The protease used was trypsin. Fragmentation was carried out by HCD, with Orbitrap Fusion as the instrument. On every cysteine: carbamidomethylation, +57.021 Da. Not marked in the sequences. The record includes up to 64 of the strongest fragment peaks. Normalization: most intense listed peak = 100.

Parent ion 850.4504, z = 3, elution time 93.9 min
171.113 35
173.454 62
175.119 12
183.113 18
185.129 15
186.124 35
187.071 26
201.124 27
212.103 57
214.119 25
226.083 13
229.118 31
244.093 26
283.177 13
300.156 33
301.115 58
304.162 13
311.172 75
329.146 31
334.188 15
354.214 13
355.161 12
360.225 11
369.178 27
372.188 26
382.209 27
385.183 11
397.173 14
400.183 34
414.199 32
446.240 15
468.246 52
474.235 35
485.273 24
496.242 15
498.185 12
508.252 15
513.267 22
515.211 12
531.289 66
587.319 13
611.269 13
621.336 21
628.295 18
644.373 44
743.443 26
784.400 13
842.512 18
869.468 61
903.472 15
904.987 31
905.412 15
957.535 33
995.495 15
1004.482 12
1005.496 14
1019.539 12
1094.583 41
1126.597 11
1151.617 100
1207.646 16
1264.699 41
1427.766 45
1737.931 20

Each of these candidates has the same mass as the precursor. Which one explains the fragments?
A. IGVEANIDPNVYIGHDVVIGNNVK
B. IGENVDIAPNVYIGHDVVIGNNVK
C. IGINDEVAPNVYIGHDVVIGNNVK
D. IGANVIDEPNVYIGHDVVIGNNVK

B
Matches (b and y ions) = 13 for A, 17 for B, 15 for C and 13 for D.

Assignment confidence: confident
Fragment annotation:
y3	360.225
y5	531.289
y6	644.373
y7	743.443
y8	842.512
y9	957.535
y11	1151.617
y12	1264.699
y13	1427.766
y16	1737.931
y16++	869.468
y17++	904.987
b2	171.113
b3	300.156
b4	414.199
b5	513.267
b6	628.295
b4-NH3	397.173
b5-NH3	496.242
b6-NH3	611.269
b10-H2O	1005.496
a5	485.273
int. IA	185.129
int. NV-CO	186.124
int. GE	187.071
int. DI-CO	201.124
int. PN	212.103
int. NV	214.119
int. EN-H2O	226.083
int. DI	229.118
int. EN	244.093
int. GEN	301.115
int. PNV	311.172
int. NVD	329.146
int. APNV	382.209
int. GNNV	385.183
int. GENV	400.183
int. PNVY	474.235
int. PNVYI	587.319